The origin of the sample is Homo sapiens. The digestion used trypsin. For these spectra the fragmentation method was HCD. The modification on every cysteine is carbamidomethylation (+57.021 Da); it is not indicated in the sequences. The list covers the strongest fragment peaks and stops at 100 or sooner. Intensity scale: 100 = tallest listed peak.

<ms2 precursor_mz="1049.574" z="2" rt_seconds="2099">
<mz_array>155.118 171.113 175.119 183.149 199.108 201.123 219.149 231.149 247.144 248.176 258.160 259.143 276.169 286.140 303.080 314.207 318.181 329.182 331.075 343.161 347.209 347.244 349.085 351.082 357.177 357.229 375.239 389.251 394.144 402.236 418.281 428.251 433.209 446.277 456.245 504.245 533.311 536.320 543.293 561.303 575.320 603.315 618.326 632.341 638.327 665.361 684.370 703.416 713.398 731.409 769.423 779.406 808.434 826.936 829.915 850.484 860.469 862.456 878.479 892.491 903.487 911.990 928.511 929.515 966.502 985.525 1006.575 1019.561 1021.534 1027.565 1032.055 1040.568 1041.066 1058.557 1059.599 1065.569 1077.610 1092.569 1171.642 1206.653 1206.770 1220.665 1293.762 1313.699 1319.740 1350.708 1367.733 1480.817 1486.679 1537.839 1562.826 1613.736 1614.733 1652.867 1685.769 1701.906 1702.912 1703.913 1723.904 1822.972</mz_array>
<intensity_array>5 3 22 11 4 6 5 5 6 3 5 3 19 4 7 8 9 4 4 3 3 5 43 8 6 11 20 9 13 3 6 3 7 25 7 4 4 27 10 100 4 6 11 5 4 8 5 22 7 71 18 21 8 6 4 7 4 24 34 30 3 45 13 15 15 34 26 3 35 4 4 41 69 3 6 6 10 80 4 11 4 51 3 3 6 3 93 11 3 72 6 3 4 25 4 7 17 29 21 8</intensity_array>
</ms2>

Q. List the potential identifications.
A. KFVADGIFKAELNEFLTR [firm]

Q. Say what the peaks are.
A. int. VA = 171.113, y1 = 175.119, int. FV-CO = 219.149, int. FV = 247.144, a2 = 248.176, b2-H2O = 258.160, b2-NH3 = 259.143, b2 = 276.169, int. VAD = 286.140, int. FVA = 318.181, int. KAE = 329.182, int. VADG = 343.161, int. FKA = 347.209, a3 = 347.244, int. ELN = 357.177, b3-H2O = 357.229, b3 = 375.239, y3 = 389.251, a4 = 418.281, int. FVAD = 433.209, b4 = 446.277, int. LNEF = 504.245, a5 = 533.311, y4 = 536.320, b5-H2O = 543.293, b5 = 561.303, b6 = 618.326, y5 = 665.361, y11++ = 684.370, a7 = 703.416, b7-H2O = 713.398, b7 = 731.409, y13++ = 769.423, y6 = 779.406, y14++ = 826.936, a8 = 850.484, b8-H2O = 860.469, y15++ = 862.456, b8 = 878.479, y7 = 892.491, b16++ = 911.990, y17++ = 985.525, b9 = 1006.575, y8 = 1021.534, p-H2O++ = 1040.568, p-NH3++ = 1041.066, b10-H2O = 1059.599, b10 = 1077.610, y9 = 1092.569, b11 = 1206.653, y10 = 1220.665, b12 = 1319.740, y11-NH3 = 1350.708, y11 = 1367.733, y12 = 1480.817, y13 = 1537.839, b14 = 1562.826, y14 = 1652.867, y15 = 1723.904, b16 = 1822.972

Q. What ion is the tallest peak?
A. m/z 561.303 corresponds to b5, i.e. the first 5 residues (KFVAD), charge 1+.

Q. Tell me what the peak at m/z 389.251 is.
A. The peak at m/z 389.251 is y3: the last 3 residues (LTR), charge 1+.

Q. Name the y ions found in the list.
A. y1, y3, y4, y5, y6, y7, y8, y9, y10, y11, y12, y13, y14, y15 and y17.

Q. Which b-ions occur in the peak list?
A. b2, b3, b4, b5, b6, b7, b8, b9, b10, b11, b12, b14 and b16.